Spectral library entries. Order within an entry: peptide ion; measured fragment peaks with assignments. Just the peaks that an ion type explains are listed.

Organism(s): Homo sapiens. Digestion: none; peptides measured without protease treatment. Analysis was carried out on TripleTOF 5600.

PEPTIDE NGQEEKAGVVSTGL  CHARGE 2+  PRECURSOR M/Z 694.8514
132.104	42	y_1
189.124	70	y_2
283.102	85	b_3-NH3
356.228	57	internal KAGV
476.267	63	y_5
558.218	54	b_5
739.334	100	b_7-H2O
913.436	82	b_9
960.530	48	y_10
1012.501	48	b_10
1081.509	75	b_11-H2O
1099.528	75	b_11
1182.588	44	b_12-H2O
Certainty: 99%